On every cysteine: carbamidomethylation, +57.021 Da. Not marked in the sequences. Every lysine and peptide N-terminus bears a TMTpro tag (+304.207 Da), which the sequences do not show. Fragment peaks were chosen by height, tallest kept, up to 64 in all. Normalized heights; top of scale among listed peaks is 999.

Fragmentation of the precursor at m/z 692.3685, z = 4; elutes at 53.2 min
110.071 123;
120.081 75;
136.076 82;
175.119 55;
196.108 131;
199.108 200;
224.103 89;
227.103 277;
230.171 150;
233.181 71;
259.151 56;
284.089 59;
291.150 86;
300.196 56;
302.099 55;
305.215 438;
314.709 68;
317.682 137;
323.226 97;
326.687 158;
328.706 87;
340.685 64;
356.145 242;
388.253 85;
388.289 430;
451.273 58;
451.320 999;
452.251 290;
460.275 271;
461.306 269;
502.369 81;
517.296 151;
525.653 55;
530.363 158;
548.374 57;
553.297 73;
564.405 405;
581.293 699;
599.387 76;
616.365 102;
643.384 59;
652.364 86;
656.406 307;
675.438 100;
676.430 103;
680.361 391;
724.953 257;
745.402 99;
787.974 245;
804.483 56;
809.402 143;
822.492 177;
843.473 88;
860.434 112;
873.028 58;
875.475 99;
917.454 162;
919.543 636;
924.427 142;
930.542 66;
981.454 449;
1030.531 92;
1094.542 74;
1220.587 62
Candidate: M(+15.99)EVEDGLGS(+79.97)PKPEEIK 99%
Theoretical neutral mass: 2765.4380 Da
Precursor mass error: +2.5 ppm
Share of listed intensity explained: 72%
Cleavages seen: 13 of 15
Protein: Mediator of RNA polymerase II transcription subunit 13-like (MED13L, Q71F56)
Position in protein: 915-930
Protein's organism: Homo sapiens
Measured neutral mass: 2765.445 Da
Interpreted peaks: y1+ = 451.32, b2+ = 581.29, y5+ = 919.54, b6+ = 981.45, whole tag = 305.22, y2+ = 564.41, b3+ = 680.36, b1+ = 452.25, PE internal = 227.10, y5++ = 460.28, y7++ = 724.95, y9-H3PO4++ = 787.97, PEE internal = 356.15, PE-CO internal = 199.11, y4+ = 822.49, b6-CH4SO+ = 917.45, PK internal = 530.36, b2-CH4SO+ = 517.30, b4+ = 809.40, b5+ = 924.43, b5-CH4SO+ = 860.43, y6++ = 676.43, b3-CH4SO+ = 616.37, y3-H2O+ = 675.44, b4-CH4SO+ = 745.40, b11-H3PO4++ = 875.48, a3+ = 652.36, PK-CO internal = 502.37, b7+ = 1094.54, a2+ = 553.30, y12-H3PO4++ = 930.54, b9-H3PO4+ = 1220.59, EDG-H2O internal = 284.09, y11-H3PO4++ = 873.03, y5-H2O++ = 451.27, y4-H2O+ = 804.48, EDG internal = 302.10

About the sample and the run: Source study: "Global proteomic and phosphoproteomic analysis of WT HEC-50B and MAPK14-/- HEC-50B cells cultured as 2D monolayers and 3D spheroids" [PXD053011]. The biological source of the sample is Homo sapiens. Recorded for this sample: strain: HEC-50B; material: cells; time: 12 days culture; extract: phosphopeptides (Fe-NTA enrichment); mixed conditions: wild type and MAPK14 knockout, 2D monolayer and 3D spheroid; fraction: 3. Digestion protease: trypsin. Tandem mass spectra were obtained on Orbitrap Exploris 480 by means of HCD fragmentation.